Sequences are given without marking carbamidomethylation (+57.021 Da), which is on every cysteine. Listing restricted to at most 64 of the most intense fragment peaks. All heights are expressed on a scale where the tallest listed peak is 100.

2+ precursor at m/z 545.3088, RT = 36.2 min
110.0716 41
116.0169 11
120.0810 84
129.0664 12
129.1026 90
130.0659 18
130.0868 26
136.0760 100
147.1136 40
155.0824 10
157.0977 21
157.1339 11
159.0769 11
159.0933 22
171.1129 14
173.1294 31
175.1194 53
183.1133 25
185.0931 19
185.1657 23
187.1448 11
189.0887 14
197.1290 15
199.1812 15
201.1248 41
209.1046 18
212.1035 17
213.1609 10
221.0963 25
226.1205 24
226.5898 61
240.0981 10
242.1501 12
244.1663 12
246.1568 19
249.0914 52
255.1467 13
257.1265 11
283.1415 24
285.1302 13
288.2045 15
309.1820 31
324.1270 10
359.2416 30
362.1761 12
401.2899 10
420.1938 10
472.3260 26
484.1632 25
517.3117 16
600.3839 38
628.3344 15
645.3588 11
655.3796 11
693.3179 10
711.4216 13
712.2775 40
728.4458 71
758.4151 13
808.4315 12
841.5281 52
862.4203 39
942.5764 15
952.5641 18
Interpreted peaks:
* 175.1194 = y1
* 185.0931 = b2-CH4SO
* 221.0963 = a2
* 246.1568 = y2
* 249.0914 = b2
* 359.2416 = y3
* 362.1761 = b3
* 472.3260 = y4
* 600.3839 = y5
* 711.4216 = y6-NH3
* 728.4458 = y6
* 841.5281 = y7
* 942.5764 = y8
Match: M[Oxidation]TLQQILAR
Reliability: firm, 99%
PTMs: oxidation on M1
Elemental formula: C46H84N14O14S
Precursor mass error: +1.7 ppm
Bond coverage: 8 of 8
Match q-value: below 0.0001
Neutral mass: 1088.603 Da
Stretches of unproven order: none

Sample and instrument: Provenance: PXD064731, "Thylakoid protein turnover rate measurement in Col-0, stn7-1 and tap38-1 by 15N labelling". Taxonomy: Arabidopsis thaliana. Enzyme used for proteolysis: trypsin. Mass spectrometer: Orbitrap Exploris 240. Fragmentation method: HCD.